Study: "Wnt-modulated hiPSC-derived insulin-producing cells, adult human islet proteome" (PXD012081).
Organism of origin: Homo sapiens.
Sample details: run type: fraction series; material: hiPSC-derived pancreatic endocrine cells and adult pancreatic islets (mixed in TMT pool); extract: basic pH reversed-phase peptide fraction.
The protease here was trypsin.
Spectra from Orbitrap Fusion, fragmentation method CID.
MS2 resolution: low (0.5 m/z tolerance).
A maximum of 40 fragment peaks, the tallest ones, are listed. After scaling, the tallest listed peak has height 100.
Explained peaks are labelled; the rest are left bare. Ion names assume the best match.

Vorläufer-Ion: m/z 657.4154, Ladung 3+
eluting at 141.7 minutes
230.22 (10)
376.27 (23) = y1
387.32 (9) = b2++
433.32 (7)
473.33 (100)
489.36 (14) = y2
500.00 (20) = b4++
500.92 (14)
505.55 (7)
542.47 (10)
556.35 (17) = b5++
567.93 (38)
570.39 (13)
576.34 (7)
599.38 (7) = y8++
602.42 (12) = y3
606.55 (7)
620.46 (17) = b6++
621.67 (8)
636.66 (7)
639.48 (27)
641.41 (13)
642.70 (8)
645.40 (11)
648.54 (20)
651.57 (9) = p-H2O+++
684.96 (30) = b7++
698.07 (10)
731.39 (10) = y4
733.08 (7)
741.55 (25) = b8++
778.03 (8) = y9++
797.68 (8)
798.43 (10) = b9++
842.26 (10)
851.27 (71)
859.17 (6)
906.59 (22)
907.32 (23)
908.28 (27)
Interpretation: [+229.1629]-WK[+229.1629]PQLQELLK[+229.1629]
Match confidence: confident
Runners-up: nothing close
Molecular formula: C85[13C]12H159N18[15N]3O21
Intensity explained: 30%
Backbone bonds with an ion: 8 of 9
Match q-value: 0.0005
Protein: Lysine-specific demethylase 6B (KDM6B, O15054)
Taxon: Homo sapiens
Neutral mass: 1969.224 Da
Stretches of unproven order: P3-Q4